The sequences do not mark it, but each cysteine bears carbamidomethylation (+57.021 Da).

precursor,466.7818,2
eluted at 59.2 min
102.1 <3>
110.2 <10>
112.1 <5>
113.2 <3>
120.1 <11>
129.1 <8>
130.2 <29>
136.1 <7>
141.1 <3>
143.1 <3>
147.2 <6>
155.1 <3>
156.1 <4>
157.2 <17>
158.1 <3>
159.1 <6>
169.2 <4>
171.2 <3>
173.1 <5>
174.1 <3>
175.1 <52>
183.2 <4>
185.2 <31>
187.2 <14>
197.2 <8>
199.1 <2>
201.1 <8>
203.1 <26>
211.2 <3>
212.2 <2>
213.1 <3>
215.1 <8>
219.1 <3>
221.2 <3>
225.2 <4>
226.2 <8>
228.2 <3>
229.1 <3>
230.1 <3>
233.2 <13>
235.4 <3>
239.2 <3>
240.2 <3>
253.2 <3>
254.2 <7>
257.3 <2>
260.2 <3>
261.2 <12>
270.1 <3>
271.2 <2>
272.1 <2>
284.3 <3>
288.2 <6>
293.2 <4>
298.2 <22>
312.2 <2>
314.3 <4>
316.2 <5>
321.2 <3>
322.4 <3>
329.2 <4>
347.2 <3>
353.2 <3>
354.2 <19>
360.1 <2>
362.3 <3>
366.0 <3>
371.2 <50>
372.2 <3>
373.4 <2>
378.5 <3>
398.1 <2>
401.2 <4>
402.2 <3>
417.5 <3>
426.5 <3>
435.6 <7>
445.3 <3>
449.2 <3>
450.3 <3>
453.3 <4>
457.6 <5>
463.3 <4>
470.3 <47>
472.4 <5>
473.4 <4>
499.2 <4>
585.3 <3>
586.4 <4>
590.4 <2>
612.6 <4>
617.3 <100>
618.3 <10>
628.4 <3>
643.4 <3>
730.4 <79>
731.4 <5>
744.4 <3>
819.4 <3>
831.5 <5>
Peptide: TTLFVPVR, confident, 99%
Mods: none
Formula: C44H73N11O11
Monoisotopic mass: 931.5491 Da
Precursor mass error: -0.1 ppm
Backbone bonds with an ion: 5 of 7
Interpreted peaks:
y(5)+ 617.3
y(6)+ 730.4
y(1)+ or a(2)+ 175.1
y(3)+ 371.2
y(4)+ 470.3
b(2)-H2O+ 185.2
b(2)+ 203.1
b(3)-H2O+ 298.2
y(3)-NH3+ 354.2
y(1)-H2O+ 157.2
immonium F 120.1
y(5)+ iso1 618.3
a(3)+ 288.2
y(6)+ iso1 731.4
b(3)+ 316.2
y(7)+ 831.5
y(4)-NH3+ 453.3
b(4)+ 463.3
y(3)+ iso1 372.2
y(3)-H2O+ 353.2

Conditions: Derived from Salmonella phage SPN3US. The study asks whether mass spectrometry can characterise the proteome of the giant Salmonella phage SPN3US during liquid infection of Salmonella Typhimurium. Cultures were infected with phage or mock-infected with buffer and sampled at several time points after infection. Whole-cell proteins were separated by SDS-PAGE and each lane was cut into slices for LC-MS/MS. Digestion enzyme: trypsin. The spectra were recorded on Orbitrap Fusion Lumos. Fragments were measured at unit resolution, so match them within 0.5 m/z.